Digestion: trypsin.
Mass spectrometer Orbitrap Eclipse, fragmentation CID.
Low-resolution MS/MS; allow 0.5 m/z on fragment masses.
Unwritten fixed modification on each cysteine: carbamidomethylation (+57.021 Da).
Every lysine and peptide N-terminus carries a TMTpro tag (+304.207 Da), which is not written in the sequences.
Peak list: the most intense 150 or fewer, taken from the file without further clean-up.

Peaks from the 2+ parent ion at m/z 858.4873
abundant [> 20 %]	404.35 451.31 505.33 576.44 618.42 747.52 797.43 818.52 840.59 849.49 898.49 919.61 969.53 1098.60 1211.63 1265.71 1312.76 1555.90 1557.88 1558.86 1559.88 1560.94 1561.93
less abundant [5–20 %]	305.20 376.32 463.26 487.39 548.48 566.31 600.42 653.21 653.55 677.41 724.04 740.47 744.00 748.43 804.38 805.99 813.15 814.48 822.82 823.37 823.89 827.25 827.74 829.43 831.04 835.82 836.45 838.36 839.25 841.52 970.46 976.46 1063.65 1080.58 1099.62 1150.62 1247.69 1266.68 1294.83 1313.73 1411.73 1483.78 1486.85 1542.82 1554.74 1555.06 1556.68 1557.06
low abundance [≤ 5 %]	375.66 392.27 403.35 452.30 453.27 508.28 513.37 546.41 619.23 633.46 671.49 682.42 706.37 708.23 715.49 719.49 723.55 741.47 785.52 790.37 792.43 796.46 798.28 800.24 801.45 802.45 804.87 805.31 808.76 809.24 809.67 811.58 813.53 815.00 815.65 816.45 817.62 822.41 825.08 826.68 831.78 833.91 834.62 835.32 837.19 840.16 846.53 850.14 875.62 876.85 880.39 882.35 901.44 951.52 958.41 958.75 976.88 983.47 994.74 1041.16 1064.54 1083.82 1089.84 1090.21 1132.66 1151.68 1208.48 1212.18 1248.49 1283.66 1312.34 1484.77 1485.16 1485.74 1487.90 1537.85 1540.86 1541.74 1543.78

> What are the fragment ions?
451.31: y1
566.31: y2
653.55: y3
740.47: y4
797.43: y5
898.49: y6
969.53: y7
1098.60: y8
1211.63: y9
1312.76: y10
404.35: b1
505.33: b2
618.42: b3
747.52: b4
818.52: b5
919.61: b6
976.46: b7
1063.65: b8
1150.62: b9
1265.71: b10
951.52: y7-H2O
1080.58: y8-H2O
487.39: b2-H2O
600.42: b3-H2O
1132.66: b9-H2O
1247.69: b10-H2O
376.32: a1
719.49: a4
849.49: parent-H2O 2+
452.30: y1 M+1
619.23: b3 M+1
741.47: y4 M+1
748.43: b4 M+1
798.28: y5 M+1
970.46: y7 M+1
1064.54: b8 M+1
1099.62: y8 M+1
1151.68: b9 M+1
1248.49: b10-H2O M+1
1266.68: b10 M+1
1313.73: y10 M+1

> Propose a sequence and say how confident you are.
{"VTIEATGSSDK": "99%"}

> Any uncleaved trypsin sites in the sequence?
No, none.

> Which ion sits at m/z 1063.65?
The peak at m/z 1063.65 is assigned to b8, which represents the first 8 residues (VTIEATGS), charge 1+.